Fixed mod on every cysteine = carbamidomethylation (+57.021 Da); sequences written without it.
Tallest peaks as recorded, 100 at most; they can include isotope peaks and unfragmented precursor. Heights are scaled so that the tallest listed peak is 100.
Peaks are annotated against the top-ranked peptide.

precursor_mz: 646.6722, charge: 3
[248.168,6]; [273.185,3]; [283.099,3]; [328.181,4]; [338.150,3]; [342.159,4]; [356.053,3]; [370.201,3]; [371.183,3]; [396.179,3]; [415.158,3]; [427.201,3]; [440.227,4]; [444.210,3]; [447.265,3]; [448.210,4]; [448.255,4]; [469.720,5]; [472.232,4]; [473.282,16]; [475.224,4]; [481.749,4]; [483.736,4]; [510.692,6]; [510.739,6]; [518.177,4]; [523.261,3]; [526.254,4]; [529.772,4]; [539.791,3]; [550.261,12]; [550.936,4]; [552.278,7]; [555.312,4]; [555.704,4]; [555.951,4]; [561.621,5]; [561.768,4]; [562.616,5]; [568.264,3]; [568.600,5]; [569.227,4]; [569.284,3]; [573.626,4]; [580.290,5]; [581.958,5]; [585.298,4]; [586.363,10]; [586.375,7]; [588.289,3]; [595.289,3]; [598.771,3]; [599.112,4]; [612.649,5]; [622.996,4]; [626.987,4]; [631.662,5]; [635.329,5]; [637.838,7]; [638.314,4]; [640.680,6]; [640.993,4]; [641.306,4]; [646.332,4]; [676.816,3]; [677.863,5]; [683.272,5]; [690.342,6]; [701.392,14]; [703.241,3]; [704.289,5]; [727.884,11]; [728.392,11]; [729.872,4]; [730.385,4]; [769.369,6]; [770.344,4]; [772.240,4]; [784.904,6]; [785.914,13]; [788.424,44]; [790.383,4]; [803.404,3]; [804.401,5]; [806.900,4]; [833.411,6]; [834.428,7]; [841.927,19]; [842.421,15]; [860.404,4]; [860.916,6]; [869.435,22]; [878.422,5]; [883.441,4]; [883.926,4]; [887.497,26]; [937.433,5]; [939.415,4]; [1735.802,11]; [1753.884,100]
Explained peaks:
y4: 473.28
y5 +I: 586.36
y6 +D: 701.39
y7 +S: 788.42
y8 +V: 887.50
y13^2+: 727.88
y14^2+ +N: 784.90
y15^2+ +N: 841.93
y15^3+: 561.62
y16 +A: 1753.88
y17^3+ +L: 623.00
b6: 585.30
b9^2+ +TDH: 469.72
b10^2+ +L: 526.25
b13^2+ +VSD: 676.82
b15^2+ +IN: 790.38
y15-NH3^2+: 833.41
b6-NH3: 568.26
p-NH3^3+: 640.99
y13^2+ iso1: 728.39
y15^2+ iso1: 842.42
Possible identities:
1. ALANNTTDHLVSDINALR - 0.99
PTMs: none | Calculated mass: 1936.9967 Da | Matched intensity: 45% | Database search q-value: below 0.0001 | From protein: Proline iminopeptidase (CCNA_01567, A0A0H3C8E6) | Taxon: Caulobacter vibrioides | Stretches of unproven order: T7-H9, A16-R18

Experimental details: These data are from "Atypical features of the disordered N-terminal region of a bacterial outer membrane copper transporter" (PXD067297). The material is from Caulobacter vibrioides NA1000. Sample conditions: strain: NA1000; medium: PYE. Digestion enzyme: trypsin. Instrument: timsTOF Pro.